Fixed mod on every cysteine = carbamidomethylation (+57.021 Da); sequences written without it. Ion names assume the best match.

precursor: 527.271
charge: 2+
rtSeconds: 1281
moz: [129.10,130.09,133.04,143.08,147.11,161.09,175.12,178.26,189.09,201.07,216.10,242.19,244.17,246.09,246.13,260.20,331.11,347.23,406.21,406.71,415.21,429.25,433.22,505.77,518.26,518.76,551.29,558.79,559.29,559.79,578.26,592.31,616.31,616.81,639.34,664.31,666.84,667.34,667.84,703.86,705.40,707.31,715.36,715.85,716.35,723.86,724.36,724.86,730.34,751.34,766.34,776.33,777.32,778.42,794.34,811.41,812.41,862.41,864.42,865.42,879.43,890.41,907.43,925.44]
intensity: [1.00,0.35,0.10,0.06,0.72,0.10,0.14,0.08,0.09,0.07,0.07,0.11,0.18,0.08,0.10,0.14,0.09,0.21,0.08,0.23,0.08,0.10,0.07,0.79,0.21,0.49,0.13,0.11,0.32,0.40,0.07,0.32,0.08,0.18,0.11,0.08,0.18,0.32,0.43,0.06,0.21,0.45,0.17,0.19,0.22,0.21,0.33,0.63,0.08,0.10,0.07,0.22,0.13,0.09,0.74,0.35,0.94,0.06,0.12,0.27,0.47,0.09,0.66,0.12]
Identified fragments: 129.10 = y1-H2O; 130.09 = y1-NH3; 147.11 = y1; 242.19 = y2-H2O; 260.20 = y2; 347.23 = y3; 415.21 = b3; 518.26 = prec-H2O++; 518.76 = prec-NH3++; 578.26 = b4; 639.34 = y5; 707.31 = b5; 776.33 = b6-H2O; 777.32 = b6-NH3; 778.42 = y6-NH3; 794.34 = b6; 879.43 = a7; 890.41 = b7-NH3; 907.43 = b7
Top hit: (+43.01)-SQRYESLK - good
Chemical formula: C44H72N14O16
Theoretical neutral mass: 1052.5251 Da
Intensity explained: 41%
Bonds covered: 5 of 7
Order not fixed by the main ion series: S1-R3

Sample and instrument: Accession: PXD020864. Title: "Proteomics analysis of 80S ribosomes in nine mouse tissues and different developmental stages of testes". Organism of origin: Mus musculus. 80S monosomes isolated; proteins extracted in urea buffer, trypsin digested, desalted on tC18 Sep-Pak; nanoLC (Easy-nLC 1200, PepMap C18 trap and 25 cm analytical column) coupled to Orbitrap Fusion Lumos. Recorded for this sample: material: kidney; time: adult; extract: 80S ribosome (monosome) proteins. Protein digestion was performed with trypsin. MS/MS on Orbitrap Fusion Lumos, fragmentation by HCD.